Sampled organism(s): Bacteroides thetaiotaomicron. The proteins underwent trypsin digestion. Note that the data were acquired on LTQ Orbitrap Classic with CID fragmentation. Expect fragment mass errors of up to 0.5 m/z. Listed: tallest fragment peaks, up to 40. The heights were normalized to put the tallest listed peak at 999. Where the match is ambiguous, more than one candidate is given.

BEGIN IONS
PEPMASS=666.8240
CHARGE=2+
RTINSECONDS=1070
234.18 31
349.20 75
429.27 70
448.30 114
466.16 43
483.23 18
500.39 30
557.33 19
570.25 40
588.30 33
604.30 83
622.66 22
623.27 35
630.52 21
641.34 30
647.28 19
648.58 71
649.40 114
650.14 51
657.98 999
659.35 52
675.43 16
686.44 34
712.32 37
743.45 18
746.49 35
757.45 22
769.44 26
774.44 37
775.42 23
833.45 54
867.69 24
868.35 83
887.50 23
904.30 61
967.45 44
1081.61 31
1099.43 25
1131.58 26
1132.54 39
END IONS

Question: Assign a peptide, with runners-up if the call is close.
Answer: QQENSAAGVVDSK - 99%

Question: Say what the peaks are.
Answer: 234.18 = y2 | 349.20 = y3 | 448.30 = y4 | 483.23 = b4-NH3 | 570.25 = b5-NH3 | 604.30 = y6 | 641.34 = b6-NH3 | 657.98 = precursor-H2O++ | 675.43 = y7 | 712.32 = b7-NH3 | 746.49 = y8 | 769.44 = b8-NH3 | 833.45 = y9 | 868.35 = b9-NH3 | 967.45 = b10-NH3 | 1081.61 = b11-H2O | 1099.43 = b11

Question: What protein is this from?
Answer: Copper resistance protein NlpE (DW011_25635, A0A0P0F3A9), residues 29 to 41.

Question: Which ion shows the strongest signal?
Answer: The ion observed at m/z 657.98 is precursor-H2O++. It represents the whole peptide after loss of water.

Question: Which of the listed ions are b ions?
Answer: b11.

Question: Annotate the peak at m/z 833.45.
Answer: m/z 833.45: y9, the last 9 residues (SAAGVVDSK), charge 1+.